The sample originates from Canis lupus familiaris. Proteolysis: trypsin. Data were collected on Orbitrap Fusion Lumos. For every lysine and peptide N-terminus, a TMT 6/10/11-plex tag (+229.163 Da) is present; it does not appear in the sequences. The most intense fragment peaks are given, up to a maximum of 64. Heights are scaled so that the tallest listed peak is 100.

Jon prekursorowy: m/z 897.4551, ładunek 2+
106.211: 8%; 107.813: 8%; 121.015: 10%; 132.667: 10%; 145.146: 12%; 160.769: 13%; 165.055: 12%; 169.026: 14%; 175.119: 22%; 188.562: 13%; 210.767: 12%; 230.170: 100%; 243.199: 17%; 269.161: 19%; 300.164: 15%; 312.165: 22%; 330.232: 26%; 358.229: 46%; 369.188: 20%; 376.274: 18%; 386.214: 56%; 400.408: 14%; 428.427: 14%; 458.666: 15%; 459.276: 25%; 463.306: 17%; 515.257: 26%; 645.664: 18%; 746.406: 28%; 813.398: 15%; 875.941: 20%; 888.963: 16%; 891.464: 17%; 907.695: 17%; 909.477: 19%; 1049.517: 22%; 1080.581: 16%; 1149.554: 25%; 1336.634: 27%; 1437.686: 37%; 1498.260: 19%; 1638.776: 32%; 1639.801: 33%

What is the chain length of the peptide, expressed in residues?
It has 14 residues.

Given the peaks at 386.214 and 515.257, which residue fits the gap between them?
A gap of 129.043 fits glutamate (E), residue mass 129.043.

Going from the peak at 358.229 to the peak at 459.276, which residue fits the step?
Gap 101.047: threonine (T), residue mass 101.048.

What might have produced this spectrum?
QTWTYLGAEEGPGR (confident, 99%)

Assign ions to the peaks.
175.12 y1
386.21 y4
515.26 y5
1149.55 y11
358.23 b1
459.28 b2
746.41 b4
312.17 y3-NH3
369.19 y4-NH3
891.46 b5-H2O
330.23 a1
230.17 intact tag

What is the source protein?
Terpene cyclase/mutase family member (LSS, A0A8C0TB38), residues 34 to 47 (other genes whose proteins hold it: 1).

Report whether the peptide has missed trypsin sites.
It has none.

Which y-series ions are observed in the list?
y1, y4, y5 and y11.

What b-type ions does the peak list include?
b1, b2 and b4.